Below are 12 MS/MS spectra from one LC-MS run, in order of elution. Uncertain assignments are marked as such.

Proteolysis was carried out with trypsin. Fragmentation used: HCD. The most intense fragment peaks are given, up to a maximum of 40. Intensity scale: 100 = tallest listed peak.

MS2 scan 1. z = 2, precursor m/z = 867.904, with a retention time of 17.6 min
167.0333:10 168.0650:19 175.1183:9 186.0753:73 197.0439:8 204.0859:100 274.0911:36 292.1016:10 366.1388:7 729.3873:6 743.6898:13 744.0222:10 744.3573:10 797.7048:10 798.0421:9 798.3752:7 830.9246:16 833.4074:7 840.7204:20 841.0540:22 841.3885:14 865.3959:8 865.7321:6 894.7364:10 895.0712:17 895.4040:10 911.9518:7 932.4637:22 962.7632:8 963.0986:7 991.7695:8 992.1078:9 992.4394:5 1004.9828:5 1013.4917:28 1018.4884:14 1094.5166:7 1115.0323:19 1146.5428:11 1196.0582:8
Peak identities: 175.12 -> y1, 833.41 -> y7, 1018.49 -> y9, 1146.54 -> y10
Putative IDs: {"SSGGGGSVQGQSSEQLNR": "low"}
Measured neutral mass: 1733.793 Da

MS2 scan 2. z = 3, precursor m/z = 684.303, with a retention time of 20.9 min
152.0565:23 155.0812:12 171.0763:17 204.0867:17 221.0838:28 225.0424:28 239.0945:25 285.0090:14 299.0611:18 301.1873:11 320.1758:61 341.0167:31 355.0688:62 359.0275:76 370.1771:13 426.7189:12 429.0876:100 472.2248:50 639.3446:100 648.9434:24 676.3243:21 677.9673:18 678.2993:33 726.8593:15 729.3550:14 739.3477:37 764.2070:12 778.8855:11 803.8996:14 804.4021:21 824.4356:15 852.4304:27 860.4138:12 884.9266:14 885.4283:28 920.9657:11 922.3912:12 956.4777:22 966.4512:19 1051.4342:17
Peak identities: 676.32 -> y6, 922.39 -> y8, 1051.43 -> y9, 678.30 -> precursor-18^3+
Putative IDs: {"QKN(deam)SGQNLEEDMGQSEQK": "very low", "QKNSGQN(deam)LEEDMGQSEQK": "very low"}
Measured neutral mass: 2049.887 Da

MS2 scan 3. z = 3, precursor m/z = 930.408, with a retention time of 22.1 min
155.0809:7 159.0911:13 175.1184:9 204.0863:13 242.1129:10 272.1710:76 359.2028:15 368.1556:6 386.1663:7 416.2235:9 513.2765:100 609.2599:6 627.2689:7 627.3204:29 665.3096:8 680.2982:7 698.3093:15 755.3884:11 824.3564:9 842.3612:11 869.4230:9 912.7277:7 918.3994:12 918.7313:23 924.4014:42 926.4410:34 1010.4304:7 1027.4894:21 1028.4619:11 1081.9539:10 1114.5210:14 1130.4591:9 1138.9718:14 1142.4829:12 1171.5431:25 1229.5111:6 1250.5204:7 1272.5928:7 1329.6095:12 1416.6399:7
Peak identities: 175.12 -> y1, 272.17 -> y2, 359.20 -> y3, 416.22 -> y4, 1272.59 -> y11, 1329.61 -> y12, 665.31 -> y12^2+, 1416.64 -> y13, 1028.46 -> y9-18, 1250.52 -> b23-18^2+, 924.40 -> precursor-18^3+, 242.11 -> int SGP
Putative IDs: {"PAQEEVPES(ph)PQTSGPEAENRC(cam)GSPR": "very low", "PAQEEVPESPQTS(ph)GPEAENRC(cam)GSPR": "very low"}
Measured neutral mass: 2788.202 Da

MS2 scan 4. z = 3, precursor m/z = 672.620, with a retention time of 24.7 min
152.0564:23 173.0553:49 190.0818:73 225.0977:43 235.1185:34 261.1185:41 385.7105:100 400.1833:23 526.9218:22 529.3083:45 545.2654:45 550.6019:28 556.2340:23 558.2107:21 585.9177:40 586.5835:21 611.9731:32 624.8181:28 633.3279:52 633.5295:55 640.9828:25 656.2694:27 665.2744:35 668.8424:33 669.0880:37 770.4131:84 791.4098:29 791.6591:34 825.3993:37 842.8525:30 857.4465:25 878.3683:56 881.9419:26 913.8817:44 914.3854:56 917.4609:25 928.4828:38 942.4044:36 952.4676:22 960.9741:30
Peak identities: 190.08 -> y2, 261.12 -> y3, 225.10 -> b2, 558.21 -> b10^2+, 665.27 -> b12^2+, 842.85 -> b16^2+, 878.37 -> b17^2+, 913.88 -> b18^2+, 942.40 -> b19^2+, 173.06 -> y2-17, 656.27 -> b12-18^2+, 400.18 -> int TPNS, 914.39 -> b18^2+ iso1
Putative IDs: {"SHTS(ph)EGAHLDITPNSGAAGN": "low", "SHT(ph)SEGAHLDITPNSGAAGN": "very low"}
Measured neutral mass: 2014.838 Da

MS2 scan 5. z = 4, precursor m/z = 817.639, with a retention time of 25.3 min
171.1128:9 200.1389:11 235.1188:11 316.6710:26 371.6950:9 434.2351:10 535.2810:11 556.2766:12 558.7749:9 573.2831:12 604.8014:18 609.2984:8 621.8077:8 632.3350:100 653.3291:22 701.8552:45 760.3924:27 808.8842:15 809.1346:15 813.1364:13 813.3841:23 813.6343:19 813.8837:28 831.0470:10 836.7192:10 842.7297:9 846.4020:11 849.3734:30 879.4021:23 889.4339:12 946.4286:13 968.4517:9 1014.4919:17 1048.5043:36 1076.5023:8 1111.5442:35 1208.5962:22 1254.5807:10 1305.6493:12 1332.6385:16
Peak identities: 434.24 -> y4, 535.28 -> y5, 632.34 -> y6, 316.67 -> y6^2+, 760.39 -> y7, 889.43 -> y8, 1332.64 -> y13, 1076.50 -> y20^2+, 558.77 -> b11^2+, 609.30 -> b12^2+, 968.45 -> b18^2+, 1254.58 -> b24^2+, 836.72 -> b24^3+, 879.40 -> b25^3+, 371.70 -> y7-18^2+, 171.11 -> a2, 813.14 -> precursor-18^4+, 813.38 -> precursor-17^4+, 235.12 -> int PH, 813.63 -> precursor-17^4+ iso1, 813.88 -> precursor-17^4+ iso2
Putative IDs: {"PTPHPTGAQTQTTFTTHMPSASTEQPTATSR": "fairly high"}
Monoisotopic mass: 3266.5262 Da; Backbone bonds with an ion: 8 of 30; Measured neutral mass: 3266.527 Da

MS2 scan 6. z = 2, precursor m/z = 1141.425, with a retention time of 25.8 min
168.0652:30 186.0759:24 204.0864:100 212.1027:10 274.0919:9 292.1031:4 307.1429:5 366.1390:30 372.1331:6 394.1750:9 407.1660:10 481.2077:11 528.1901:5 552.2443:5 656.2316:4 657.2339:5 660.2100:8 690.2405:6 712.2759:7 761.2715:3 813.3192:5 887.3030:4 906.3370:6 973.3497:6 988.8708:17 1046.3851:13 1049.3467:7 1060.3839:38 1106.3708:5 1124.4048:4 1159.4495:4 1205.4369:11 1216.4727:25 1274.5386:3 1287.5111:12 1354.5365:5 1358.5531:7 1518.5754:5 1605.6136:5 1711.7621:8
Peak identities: 307.14 -> y2
Putative IDs: {"DPN(deam)C(cam)SC(cam)AAGGSYAC(cam)AGSC(cam)KC(cam)K": "low"}
Measured neutral mass: 2280.835 Da

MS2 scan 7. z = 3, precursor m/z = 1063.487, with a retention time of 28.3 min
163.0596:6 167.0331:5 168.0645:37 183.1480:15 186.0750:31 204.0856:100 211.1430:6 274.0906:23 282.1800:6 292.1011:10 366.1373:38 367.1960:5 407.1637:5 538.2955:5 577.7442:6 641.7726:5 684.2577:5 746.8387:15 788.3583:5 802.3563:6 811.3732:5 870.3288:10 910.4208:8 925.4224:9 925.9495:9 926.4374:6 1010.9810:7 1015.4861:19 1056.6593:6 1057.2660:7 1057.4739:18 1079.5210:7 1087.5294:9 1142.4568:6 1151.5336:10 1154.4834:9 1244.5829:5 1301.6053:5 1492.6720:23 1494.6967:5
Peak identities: 367.20 -> y3, 788.36 -> y7, 925.42 -> y8, 1154.48 -> y11, 577.74 -> y11^2+, 641.77 -> y12^2+, 1492.67 -> y14, 746.84 -> y14^2+, 910.42 -> y17^2+, 1015.49 -> y19^2+, 1079.52 -> y20^2+, 1151.53 -> y22^2+, 1301.61 -> y24^2+, 1244.58 -> b23^2+, 802.36 -> y15-17^2+, 684.26 -> b6-17, 870.33 -> b7-17, 1142.46 -> b10-17, 1057.47 -> precursor-18^3+, 282.18 -> int PIA, 538.30 -> int PIAQQ
Putative IDs: {"QTN(deam)NQNWGSQPIAQQPLQGGDHSGNYGYK": "low", "QTNN(deam)QNWGSQPIAQQPLQGGDHSGNYGYK": "very low"}
Measured neutral mass: 3187.439 Da

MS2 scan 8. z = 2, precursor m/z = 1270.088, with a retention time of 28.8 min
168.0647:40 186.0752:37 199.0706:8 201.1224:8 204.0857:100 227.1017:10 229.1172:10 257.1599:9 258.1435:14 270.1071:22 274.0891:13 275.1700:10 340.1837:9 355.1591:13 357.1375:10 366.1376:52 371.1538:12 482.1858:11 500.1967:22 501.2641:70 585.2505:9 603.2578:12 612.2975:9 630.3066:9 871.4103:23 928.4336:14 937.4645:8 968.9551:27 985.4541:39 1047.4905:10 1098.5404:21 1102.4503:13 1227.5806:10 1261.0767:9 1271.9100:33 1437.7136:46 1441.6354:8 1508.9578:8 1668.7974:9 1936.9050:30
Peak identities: 275.17 -> y2, 501.26 -> y4, 630.31 -> y5, 871.41 -> y8, 928.43 -> y9, 985.45 -> y10, 1098.54 -> y11, 1227.58 -> y12, 1437.71 -> y14, 1936.91 -> y19, 968.96 -> y19^2+, 229.12 -> b2, 603.26 -> b6, 1102.45 -> b11, 1441.64 -> b14, 257.16 -> y2-18, 258.14 -> y2-17, 612.30 -> y5-18, 585.25 -> b6-18, 201.12 -> a2, 1261.08 -> precursor-18^2+, 227.10 -> int EP, 270.11 -> int PGD, 340.18 -> int EPL, 355.16 -> int PEQ, 371.15 -> int GSEP, 500.20 -> int PGDTE
Putative IDs: {"VETGSEPGDTEPLELGGP(ox)GAEPEQK": "low"}
Measured neutral mass: 2538.161 Da

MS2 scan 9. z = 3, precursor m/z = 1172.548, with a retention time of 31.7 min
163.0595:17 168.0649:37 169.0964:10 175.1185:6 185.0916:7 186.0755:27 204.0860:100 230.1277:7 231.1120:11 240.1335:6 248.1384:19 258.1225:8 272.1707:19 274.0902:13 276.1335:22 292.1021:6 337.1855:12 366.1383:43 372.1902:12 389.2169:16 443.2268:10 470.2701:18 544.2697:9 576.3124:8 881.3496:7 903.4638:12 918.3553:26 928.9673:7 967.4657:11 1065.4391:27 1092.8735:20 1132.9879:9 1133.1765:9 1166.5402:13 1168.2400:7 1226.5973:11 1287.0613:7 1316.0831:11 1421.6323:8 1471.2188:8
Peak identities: 175.12 -> y1, 272.17 -> y2, 470.27 -> y4, 881.35 -> y7, 1065.44 -> y9, 1287.06 -> y26^2+, 276.13 -> b2, 389.22 -> b3, 967.47 -> y9-98, 258.12 -> b2-18, 372.19 -> b3-17, 443.23 -> b4-17, 248.14 -> a2, 1166.54 -> precursor-18^3+
Putative IDs: {"QFIAAQNLGPASGHGTPASSPSSSSLPSPM(ox)S(ph)PTPR": "low", "QFIAAQNLGPASGHGTPASSPSSSSLPSP(ox)MS(ph)PTPR": "very low", "QFIAAQNLGPASGHGTPASSPSSSSLPS(ph)PM(ox)SPTPR": "very low"}
Measured neutral mass: 3514.622 Da

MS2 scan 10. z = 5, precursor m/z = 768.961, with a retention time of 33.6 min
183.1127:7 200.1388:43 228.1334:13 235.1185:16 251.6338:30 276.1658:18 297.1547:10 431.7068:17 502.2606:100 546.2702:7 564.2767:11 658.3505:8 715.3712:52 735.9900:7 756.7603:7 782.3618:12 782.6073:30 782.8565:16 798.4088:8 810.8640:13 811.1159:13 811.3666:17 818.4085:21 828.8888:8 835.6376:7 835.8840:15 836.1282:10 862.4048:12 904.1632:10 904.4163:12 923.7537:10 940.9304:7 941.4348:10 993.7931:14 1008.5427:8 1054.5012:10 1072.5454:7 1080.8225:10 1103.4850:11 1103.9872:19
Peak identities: 276.17 -> y2, 502.26 -> y4, 251.63 -> y4^2+, 658.35 -> y6, 715.37 -> y7, 862.40 -> y8, 431.71 -> y8^2+, 1072.55 -> y10, 818.41 -> y15^2+, 228.13 -> b2, 1103.49 -> b22^2+, 735.99 -> b22^3+, 923.75 -> b27^3+, 993.79 -> b29^3+, 1080.82 -> b32^3+, 798.41 -> y8-64, 1008.54 -> y10-64, 297.15 -> b3-98, 1054.50 -> b22-98^2+, 200.14 -> a2, 235.12 -> int PH, 564.28 -> int PHVTE, 1103.99 -> b22^2+ iso1
Putative IDs: {"NIS(ph)AGSLGSLLGHHHGQGAESDPHVTEPLM(ox)GGVPETR": "very low", "NISAGS(ph)LGSLLGHHHGQGAESDPHVTEPLM(ox)GGVPETR": "very low", "NISAGSLGS(ph)LLGHHHGQGAESDPHVTEPLM(ox)GGVPETR": "very low", "NISAGSLGSLLGHHHGQGAES(ph)DPHVTEPLM(ox)GGVPETR": "very low"}
Measured neutral mass: 3839.769 Da

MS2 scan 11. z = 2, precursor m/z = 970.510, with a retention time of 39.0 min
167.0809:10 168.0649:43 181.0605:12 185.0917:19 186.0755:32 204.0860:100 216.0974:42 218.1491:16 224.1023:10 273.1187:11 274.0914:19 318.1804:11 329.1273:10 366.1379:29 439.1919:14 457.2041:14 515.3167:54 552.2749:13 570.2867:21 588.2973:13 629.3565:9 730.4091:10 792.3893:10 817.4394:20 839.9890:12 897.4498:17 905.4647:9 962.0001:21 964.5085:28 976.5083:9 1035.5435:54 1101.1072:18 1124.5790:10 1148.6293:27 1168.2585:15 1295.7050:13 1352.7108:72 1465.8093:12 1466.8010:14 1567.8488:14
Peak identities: 218.15 -> y2, 515.32 -> y5, 629.36 -> y6, 730.41 -> y7, 817.44 -> y8, 964.51 -> y9, 1035.54 -> y10, 1148.63 -> y11, 1295.71 -> y12, 1352.71 -> y13, 1465.81 -> y14, 216.10 -> b2, 273.12 -> b3, 588.30 -> b6, 792.39 -> b8, 905.46 -> b9, 976.51 -> b10, 457.20 -> b5-18, 570.29 -> b6-18, 962.00 -> precursor-17^2+, 167.08 -> int PS-18, 185.09 -> int PS, 318.18 -> int IGF, 1466.80 -> y14 iso1
Putative IDs: {"SQGTTIGFIAFSTNPSLAK": "high"}
Monoisotopic mass: 1939.0051 Da; Backbone bonds with an ion: 13 of 18; Measured neutral mass: 1939.005 Da; Peptide ends: one end was not made by the enzyme

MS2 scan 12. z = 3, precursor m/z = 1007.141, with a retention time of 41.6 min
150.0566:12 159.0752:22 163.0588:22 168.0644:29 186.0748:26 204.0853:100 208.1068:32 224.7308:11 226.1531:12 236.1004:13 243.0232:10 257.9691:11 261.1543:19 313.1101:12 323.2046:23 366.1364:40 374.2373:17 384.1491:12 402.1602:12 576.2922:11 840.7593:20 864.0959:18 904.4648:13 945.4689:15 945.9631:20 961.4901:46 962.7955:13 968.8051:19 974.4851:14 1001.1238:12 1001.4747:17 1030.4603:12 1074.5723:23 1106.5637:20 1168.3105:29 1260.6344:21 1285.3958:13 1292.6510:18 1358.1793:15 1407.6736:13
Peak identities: 261.15 -> y2, 374.24 -> y3, 576.29 -> y5, 904.46 -> y8, 961.49 -> y9, 1074.57 -> y10, 1292.65 -> y12, 1407.67 -> y13, 945.47 -> y18^2+, 1106.56 -> y21^2+, 1260.63 -> y25^2+, 159.08 -> b2, 402.16 -> b5-98, 974.49 -> precursor-98^3+, 1001.12 -> precursor-18^3+, 323.20 -> int PPK, 945.96 -> y18^2+ iso1
Putative IDs: {"TGSSS(ph)PPGGPPKPGSQLDSMLGSLQSDLNK": "low", "TGS(ph)SSPPGGPPKPGSQLDSMLGSLQSDLNK": "very low", "TGSS(ph)SPPGGPPKPGSQLDSMLGSLQSDLNK": "very low"}
Measured neutral mass: 3018.401 Da